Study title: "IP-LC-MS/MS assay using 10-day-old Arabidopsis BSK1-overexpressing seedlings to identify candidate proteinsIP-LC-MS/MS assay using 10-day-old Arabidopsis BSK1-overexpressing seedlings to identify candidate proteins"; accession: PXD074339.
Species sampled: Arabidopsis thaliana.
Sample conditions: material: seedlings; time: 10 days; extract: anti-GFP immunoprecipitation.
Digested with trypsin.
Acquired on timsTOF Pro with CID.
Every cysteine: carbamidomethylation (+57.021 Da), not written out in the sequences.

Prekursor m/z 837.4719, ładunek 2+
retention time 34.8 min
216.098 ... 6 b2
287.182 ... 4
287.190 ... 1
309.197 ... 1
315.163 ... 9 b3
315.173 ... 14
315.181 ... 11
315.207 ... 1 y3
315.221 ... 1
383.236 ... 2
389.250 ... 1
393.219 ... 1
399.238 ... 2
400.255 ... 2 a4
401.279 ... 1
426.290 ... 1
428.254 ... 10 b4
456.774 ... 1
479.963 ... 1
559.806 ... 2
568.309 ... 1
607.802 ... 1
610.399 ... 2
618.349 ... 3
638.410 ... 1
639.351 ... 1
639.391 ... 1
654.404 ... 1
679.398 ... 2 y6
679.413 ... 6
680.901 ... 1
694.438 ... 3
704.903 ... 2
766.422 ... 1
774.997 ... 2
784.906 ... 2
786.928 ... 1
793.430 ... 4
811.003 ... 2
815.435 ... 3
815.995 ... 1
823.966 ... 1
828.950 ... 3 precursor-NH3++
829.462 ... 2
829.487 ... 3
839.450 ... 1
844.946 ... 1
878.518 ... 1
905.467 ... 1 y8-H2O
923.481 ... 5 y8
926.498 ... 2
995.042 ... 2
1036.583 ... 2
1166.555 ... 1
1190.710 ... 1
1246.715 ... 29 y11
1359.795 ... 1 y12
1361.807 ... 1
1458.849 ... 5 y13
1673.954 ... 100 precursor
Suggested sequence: TNVIPIIEDARHPAK, 90%
Modified residues: none
Elemental formula: C74H124N22O22
Precursor error: +1.9 ppm
Matched intensity: 63%
Cleavages seen: 6 of 14
Observed mass: 1672.929 Da
Residues the ladder does not order: T1-N2, P5-I7, E8-D9, A10-H12, P13-K15